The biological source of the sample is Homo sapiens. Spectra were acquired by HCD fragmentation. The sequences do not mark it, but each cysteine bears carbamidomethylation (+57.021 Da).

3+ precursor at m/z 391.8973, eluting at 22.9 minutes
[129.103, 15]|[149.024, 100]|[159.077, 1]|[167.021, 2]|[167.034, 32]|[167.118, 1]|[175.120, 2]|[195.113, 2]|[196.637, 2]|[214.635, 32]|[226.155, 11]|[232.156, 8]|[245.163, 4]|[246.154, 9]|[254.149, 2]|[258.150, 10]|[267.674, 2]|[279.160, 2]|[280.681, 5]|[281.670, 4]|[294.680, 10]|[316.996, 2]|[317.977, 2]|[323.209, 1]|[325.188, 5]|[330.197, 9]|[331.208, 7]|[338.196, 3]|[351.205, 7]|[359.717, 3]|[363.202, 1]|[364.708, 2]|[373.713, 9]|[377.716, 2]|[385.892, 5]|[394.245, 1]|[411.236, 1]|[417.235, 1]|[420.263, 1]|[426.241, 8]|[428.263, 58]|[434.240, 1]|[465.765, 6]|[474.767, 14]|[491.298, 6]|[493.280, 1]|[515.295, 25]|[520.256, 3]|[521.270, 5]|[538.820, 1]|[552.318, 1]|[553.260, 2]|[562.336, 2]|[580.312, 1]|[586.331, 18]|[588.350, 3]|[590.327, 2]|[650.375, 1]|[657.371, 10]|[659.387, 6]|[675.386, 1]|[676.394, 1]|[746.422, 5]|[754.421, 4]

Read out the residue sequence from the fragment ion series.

The 3+ precursor at m/z 391.8973 corresponds to a neutral mass of 1172.670 Da.

y ladder, starting at 19.018 for water plus a proton, read from the C-terminus:
y1 175.120: +156.102 = R
y? 331.208: +156.088 = a mass that would fit R, or G + V
y? 428.263: +97.055 = P
y? 515.295: +87.032 = S
y? 586.331: +71.036 = A
y? 657.371: +71.040 = A
y? 754.421: +97.050 = P
The gap from the last y ion to the whole peptide (MH+) is 419.26, which corresponds to a stretch that the mass alone does not identify

b-ion series, N-terminus onward, starting at 1.007 (a proton):
b2 226.155: +225.148 = a mass that would fit K + P
b3 323.209: +97.054 = P
b4 420.263: +97.054 = P
b6 588.350: +168.087 = a mass that would fit A + P
b7 659.387: +71.037 = A
b8 746.422: +87.035 = S

From these steps alone: [gap 225.148]PPPAASP[gap 156.088]R.

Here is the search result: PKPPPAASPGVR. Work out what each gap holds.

225.148 = PK (calculated 225.148)
156.088 = GV (calculated 156.090)
Its calculated mass is 1172.667 Da, and the precursor gives 1172.670.

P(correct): 99%
Labelled peaks: {"y4": 428.263, "y4(2+)": 214.635, "y5": 515.295, "y6": 586.331, "y10(2+)": 474.767, "b2": 226.155, "b6(2+)": 294.680, "y7": 657.371, "y5(2+)": 258.150, "b7(2+)": 330.197, "b8(2+)": 373.713, "y9(2+)": 426.241, "y3": 331.208, "y10-H2O(2+)": 465.765, "b7": 659.387, "prec-H2O(3+)": 385.892, "internal PPPAAS": 521.270, "b8": 746.422, "y8": 754.421, "b6": 588.350, "y1": 175.120, "y8(2+)": 377.716, "b8-H2O(2+)": 364.708, "internal PP": 195.113, "internal PGV": 254.149, "b4": 420.263, "internal PP-CO": 167.118, "internal PPPAA": 434.240, "internal AS": 159.077, "y9-H2O(2+)": 417.235, "internal PPPA": 363.202, "y4-NH3": 411.236, "b3": 323.209, "y11(2+)": 538.820}